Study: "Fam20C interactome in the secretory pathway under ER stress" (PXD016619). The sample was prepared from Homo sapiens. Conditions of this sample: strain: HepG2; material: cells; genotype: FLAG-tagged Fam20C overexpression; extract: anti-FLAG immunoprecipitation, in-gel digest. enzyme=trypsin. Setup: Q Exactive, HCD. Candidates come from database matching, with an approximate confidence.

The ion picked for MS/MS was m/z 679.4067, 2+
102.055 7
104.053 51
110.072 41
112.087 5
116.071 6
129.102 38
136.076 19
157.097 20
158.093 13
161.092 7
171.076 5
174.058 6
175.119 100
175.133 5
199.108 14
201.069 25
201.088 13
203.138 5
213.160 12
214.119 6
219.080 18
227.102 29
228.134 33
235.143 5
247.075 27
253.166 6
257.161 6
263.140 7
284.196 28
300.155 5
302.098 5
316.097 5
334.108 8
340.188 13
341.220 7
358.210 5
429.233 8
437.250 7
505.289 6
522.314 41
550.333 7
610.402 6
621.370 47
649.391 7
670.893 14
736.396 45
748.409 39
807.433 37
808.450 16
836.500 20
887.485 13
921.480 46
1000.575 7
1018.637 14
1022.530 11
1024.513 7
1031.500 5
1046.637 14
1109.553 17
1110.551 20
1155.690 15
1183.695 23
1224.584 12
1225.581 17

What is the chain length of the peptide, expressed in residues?
Residues: 12.

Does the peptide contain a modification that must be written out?
No, nothing to report.

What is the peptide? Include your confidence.
GVALLRPEPLHR 99%

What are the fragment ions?
mz,ion
102.055,immonium E
110.072,immonium H
112.087,immonium R-NH3
129.102,a2
157.097,b2
158.093,y1-NH3
175.119,y1
228.134,b3
284.196,internal VAL
340.188,internal EPL
341.220,b4
505.289,y4-NH3
522.314,y4
610.402,b6
670.893,prec-NH3 2+
748.409,y6
836.500,b8
887.485,y7-NH3
1000.575,y8-NH3
1018.637,a10
1046.637,b10
1183.695,b11

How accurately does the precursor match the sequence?
Compared with the calculated m/z (679.4068), the error amounts to -0.1 ppm.

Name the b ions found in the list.
b2, b3, b4, b6, b8, b10 and b11.

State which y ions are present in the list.
y1, y4 and y6.

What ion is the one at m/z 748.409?
The ion y6 gives the peak at m/z 748.409; it corresponds to the last 6 residues (PEPLHR), charge 1+.